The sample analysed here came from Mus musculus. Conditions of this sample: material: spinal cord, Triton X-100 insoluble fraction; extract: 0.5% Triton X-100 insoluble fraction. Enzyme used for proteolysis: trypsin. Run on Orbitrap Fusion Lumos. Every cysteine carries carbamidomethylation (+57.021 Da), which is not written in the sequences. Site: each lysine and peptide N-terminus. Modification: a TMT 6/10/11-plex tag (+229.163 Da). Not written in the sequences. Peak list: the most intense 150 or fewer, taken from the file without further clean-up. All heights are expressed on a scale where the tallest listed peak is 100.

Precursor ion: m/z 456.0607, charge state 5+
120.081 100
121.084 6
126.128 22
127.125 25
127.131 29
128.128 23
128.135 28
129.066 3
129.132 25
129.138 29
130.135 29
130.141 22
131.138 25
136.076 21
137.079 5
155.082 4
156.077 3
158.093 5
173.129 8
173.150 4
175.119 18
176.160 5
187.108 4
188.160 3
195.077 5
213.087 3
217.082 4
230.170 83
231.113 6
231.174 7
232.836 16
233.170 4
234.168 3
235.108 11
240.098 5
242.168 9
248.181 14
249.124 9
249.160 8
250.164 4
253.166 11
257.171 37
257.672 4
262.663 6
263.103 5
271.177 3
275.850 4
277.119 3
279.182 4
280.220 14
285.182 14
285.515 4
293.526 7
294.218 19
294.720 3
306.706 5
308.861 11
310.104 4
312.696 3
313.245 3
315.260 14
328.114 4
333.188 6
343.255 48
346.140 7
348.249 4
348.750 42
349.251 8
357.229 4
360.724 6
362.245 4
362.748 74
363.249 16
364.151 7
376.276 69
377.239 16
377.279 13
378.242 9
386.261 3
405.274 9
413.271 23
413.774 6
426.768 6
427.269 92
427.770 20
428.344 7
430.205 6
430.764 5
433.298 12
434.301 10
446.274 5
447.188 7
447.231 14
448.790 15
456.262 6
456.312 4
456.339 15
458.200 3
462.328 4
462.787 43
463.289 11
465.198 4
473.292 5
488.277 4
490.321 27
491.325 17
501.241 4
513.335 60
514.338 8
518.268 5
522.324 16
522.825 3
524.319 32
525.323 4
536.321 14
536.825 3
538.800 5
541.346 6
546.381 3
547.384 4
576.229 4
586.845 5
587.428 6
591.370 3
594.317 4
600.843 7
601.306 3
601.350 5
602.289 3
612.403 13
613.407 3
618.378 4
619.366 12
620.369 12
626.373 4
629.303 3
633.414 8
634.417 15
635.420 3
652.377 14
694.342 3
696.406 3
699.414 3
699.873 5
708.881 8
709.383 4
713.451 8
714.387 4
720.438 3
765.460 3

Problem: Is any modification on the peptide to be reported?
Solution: None to report.

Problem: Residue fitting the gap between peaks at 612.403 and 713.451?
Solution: The two peaks differ by 101.048; this matches threonine (T), residue mass 101.048.

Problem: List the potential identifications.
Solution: KHEAFETDFTVHK, 99%

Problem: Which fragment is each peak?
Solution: imm(F) (120.081); imm(F) 13C (121.084); tag reporter (126.128); tag reporter (127.125); tag reporter (127.131); tag reporter (128.128); tag reporter (128.135); tag reporter (129.132); tag reporter (129.138); tag reporter (130.135); tag reporter (130.141); tag reporter (131.138); int. TD (217.082); whole tag (230.170); int. FT-H2O (231.113); whole tag 13C (231.174); int. DF-CO (235.108); b2+++ (242.168); int. FT (249.124); y2++ (257.171); y2++ 13C (257.672); int. DF (263.103); int. FE (277.119); b3+++ (285.182); b3+++ 13C (285.515); b1++ (294.218); b1++ 13C (294.720); y3++ (306.706); b4+++ (308.861); int. TDF-H2O (346.140); y4++ (357.229); b2++ (362.748); b2++ 13C (363.249); int. TDF (364.151); y1 (376.276); y1 13C (377.279); b3++ (427.269); b3++ 13C (427.770); y5++ (430.764); b4++ (462.787); b4++ 13C (463.289); int. TDFT (465.198); y6++ (488.277); y2 (513.335); y2 13C (514.338); y11+++ (518.268); b5++ (536.321); b5++ 13C (536.825); y7++ (538.800); b1 (587.428); y8-H2O++ (594.317); b6++ (600.843); b6++ 13C (601.350); y3 (612.403); y3 13C (613.407); b8-H2O++ (699.873); b8++ (708.881); b8++ 13C (709.383); y4 (713.451)